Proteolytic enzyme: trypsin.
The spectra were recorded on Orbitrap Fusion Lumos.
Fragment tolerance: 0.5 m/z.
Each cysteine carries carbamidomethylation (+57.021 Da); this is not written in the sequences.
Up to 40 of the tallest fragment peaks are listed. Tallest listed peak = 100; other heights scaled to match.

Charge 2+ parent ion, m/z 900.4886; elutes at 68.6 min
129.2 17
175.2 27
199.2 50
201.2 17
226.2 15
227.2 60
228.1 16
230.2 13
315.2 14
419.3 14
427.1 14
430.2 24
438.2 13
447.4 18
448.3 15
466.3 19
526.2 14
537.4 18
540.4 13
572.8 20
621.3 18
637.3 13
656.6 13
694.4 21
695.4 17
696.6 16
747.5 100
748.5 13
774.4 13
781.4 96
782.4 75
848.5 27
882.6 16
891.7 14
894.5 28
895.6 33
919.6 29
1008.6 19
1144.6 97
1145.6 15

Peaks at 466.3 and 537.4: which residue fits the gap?
The residue mass of alanine (A) is 71.0, which matches the gap of 71.1.

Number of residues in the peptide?
16 residues.

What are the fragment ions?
{"175.2": "y1", "466.3": "y3", "537.4": "y4", "747.5": "y6", "848.5": "y7", "919.6": "y8", "1144.6": "y10", "572.8": "y10++", "227.2": "b2", "621.3": "y11-H2O++", "199.2": "a2", "891.7": "precursor-H2O++", "748.5": "y6 M+1", "1145.6": "y10 M+1"}

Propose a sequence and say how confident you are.
LILSNDPQATPLAYQR (confidence 0.99)

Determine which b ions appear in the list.
b2.